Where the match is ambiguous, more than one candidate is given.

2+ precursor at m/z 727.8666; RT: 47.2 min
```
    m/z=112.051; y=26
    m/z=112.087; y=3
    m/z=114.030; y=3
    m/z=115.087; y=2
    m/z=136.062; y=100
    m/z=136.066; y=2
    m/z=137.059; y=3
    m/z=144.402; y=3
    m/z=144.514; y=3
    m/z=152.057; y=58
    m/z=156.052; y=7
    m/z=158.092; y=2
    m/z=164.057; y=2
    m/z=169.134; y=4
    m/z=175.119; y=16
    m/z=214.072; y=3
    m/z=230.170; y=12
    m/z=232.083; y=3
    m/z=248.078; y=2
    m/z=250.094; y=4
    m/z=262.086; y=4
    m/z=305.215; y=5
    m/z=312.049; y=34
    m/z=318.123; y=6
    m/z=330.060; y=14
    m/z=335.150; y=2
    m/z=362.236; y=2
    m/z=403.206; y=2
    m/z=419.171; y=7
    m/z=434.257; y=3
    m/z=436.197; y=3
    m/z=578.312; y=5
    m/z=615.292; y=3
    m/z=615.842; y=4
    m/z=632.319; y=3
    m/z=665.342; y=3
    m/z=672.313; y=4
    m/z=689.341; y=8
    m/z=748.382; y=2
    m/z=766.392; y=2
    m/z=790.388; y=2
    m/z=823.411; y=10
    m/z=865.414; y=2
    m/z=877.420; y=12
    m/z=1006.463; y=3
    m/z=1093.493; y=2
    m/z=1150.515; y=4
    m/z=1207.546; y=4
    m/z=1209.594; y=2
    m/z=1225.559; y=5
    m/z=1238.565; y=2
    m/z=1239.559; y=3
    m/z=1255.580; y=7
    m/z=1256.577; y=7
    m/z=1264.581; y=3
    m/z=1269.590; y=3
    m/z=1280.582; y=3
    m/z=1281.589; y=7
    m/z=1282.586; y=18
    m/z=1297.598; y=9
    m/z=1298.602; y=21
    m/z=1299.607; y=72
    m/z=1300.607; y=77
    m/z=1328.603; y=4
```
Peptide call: [TMTpro]-GSESTGPVTC[Carbamidomethyl]R
Est. probability: 0.99
PTMs: a TMTpro tag on the N-terminus and carbamidomethylation on C10 | Molecular formula: C52[13C]7H100N16[15N]2O22S | Monoisotopic mass: 1453.7156 Da | Mass error: +2.1 ppm | Bonds covered: 9 of 10 | Protein match: Titin (TTN, Q8WZ42) | Species: Homo sapiens | Neutral mass: 1453.719 Da | Order taken from the database: P7-V8
Annotation: 112.087 is imm. R-NH3 | 158.092 is y1-NH3 | 175.119 is y1 | 305.215 is tag ion | 318.123 is y2-NH3 | 335.150 is y2 | 362.236 is b1 | 419.171 is y3-NH3 | 436.197 is y3 | 578.312 is b3 | 615.292 is y5-NH3 | 632.319 is y5 | 665.342 is b4 | 672.313 is y6-NH3 | 689.341 is y6 | 748.382 is b5-H2O | 766.392 is b5 | 790.388 is y7 | 823.411 is b6 | 877.420 is y8 | 1006.463 is y9 | 1093.493 is y10

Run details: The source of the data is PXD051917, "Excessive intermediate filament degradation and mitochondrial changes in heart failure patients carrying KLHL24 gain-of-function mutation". The sample is from Homo sapiens. Cardiomyocytes were lysed in SDS, reduced, alkylated, digested with trypsin, labelled with TMTpro, pooled and split into 20 high-pH fractions. FFPE heart tissue was digested label-free. Both were run on nanoLC C18 with Orbitrap Exploris 480 DDA. The protein sample was treated with trypsin for digestion. Acquisition details: instrument Orbitrap Exploris 480, fragmentation HCD.